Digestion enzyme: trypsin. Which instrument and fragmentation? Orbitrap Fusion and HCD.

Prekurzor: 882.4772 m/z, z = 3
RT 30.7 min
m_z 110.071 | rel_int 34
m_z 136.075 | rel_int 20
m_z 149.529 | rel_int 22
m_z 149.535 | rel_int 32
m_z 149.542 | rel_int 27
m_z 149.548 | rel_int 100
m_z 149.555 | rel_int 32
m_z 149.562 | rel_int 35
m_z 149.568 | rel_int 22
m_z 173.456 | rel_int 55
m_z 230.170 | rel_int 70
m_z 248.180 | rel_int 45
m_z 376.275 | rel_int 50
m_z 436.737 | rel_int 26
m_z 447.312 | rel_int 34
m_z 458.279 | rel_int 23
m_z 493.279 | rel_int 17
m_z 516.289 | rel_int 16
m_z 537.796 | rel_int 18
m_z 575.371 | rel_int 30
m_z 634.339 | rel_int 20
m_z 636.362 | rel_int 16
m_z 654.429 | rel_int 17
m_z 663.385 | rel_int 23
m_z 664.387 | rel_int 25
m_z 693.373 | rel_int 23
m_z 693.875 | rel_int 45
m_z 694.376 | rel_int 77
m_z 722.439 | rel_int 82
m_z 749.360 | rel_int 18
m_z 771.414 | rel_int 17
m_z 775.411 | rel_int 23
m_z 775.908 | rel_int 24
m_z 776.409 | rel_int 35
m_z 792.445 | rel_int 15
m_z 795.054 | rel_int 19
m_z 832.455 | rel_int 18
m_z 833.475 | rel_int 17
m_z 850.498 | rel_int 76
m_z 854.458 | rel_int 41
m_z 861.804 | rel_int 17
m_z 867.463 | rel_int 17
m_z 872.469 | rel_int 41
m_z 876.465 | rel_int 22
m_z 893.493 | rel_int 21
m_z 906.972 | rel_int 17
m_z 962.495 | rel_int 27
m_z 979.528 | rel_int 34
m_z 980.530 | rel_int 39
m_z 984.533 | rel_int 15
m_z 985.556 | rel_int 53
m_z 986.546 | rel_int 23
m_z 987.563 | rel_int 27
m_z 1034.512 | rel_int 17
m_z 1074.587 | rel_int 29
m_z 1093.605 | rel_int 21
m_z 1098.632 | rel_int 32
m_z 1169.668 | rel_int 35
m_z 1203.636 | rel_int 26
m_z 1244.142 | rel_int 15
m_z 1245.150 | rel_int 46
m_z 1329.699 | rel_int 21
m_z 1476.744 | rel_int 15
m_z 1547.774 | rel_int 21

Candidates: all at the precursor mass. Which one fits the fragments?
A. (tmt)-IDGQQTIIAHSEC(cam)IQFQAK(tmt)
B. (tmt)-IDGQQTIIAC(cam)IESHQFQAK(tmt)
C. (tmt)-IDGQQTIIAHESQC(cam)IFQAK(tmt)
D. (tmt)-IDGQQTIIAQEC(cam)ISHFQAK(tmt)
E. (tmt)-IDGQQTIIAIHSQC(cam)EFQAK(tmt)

(tmt)-IDGQQTIIAC(cam)IESHQFQAK(tmt), choice B. Looking at matched b and y ions, we get 14 for A, 19 for B, 13 for C, 13 for D and 13 for E.

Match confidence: firm, 99%
Fragment annotation:
m/z 110.071: imm. H
m/z 230.170: cleaved tag
m/z 376.275: y(1)
m/z 447.312: y(2)
m/z 458.279: b(2)
m/z 537.796: y(7)++
m/z 575.371: y(3)
m/z 722.439: y(4)
m/z 771.414: b(5)
m/z 833.475: y(5)-NH3
m/z 850.498: y(5)
m/z 854.458: b(6)-H2O
m/z 872.469: b(6)
m/z 876.465: p-H2O+++
m/z 962.495: b(15)++
m/z 985.556: b(7)
m/z 987.563: y(6)
m/z 1074.587: y(7)
m/z 1098.632: b(8)
m/z 1169.668: b(9)
m/z 1203.636: y(8)
m/z 1329.699: b(10)
m/z 1476.744: y(10)
m/z 1547.774: y(11)